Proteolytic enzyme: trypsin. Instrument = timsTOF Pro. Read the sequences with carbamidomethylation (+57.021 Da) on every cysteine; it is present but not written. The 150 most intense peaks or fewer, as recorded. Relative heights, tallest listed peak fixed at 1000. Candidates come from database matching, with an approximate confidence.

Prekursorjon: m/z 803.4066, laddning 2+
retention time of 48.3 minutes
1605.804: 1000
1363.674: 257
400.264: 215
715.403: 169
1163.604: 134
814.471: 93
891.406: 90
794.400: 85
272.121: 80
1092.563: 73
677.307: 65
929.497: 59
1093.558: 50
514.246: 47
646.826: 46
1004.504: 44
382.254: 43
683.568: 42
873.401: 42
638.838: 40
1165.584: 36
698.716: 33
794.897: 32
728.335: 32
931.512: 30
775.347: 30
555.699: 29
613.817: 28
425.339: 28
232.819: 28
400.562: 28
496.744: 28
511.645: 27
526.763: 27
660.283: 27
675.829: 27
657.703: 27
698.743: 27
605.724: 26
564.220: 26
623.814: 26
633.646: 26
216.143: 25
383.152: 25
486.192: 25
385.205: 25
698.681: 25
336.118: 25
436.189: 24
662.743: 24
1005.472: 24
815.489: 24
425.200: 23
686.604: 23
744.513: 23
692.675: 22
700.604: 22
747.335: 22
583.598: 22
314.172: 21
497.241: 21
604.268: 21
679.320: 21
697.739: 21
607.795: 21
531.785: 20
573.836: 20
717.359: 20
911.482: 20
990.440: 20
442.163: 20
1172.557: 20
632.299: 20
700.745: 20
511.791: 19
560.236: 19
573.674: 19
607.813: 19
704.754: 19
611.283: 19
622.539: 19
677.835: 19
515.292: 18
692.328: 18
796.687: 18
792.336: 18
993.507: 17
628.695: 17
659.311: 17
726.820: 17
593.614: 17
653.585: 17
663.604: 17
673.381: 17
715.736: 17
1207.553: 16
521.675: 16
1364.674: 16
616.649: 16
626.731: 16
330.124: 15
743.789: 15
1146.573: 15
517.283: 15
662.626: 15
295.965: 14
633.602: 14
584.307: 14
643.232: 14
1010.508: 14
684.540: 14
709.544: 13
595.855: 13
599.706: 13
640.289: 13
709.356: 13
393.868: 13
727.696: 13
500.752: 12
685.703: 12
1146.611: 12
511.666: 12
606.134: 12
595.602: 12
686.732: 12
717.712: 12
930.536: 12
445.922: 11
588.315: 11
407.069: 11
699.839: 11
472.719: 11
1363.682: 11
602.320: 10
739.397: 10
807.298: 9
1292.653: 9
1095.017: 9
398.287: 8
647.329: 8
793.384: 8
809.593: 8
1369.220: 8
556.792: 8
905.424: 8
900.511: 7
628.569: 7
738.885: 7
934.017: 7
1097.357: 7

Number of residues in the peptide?
Residue count: 14.

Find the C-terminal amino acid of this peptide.
The residue is lysine (K).

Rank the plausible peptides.
EIAEAYDVLSDPRK (prob. 99%)

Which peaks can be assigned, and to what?
400.26: y3, 515.29: y4, 602.32: y5, 715.40: y6, 814.47: y7, 929.50: y8, 1092.56: y9, 1163.60: y10, 1292.65: y11, 646.83: y11^2, 1363.67: y12, 738.89: y13^2, 314.17: b3, 514.25: b5, 677.31: b6, 792.34: b7, 891.41: b8, 1004.50: b9, 382.25: y3-H2O, 584.31: y5-H2O, 911.48: y8-H2O, 1146.57: y10-NH3, 425.20: b4-H2O, 659.31: b6-H2O, 873.40: b8-H2O, 794.40: p-H2O^2, 1605.80: p, 272.12: int AEA, 385.21: int IAEA, 647.33: y11^2 isotope, 794.90: p-H2O^2 isotope, 1093.56: y9 isotope, 1364.67: y12 isotope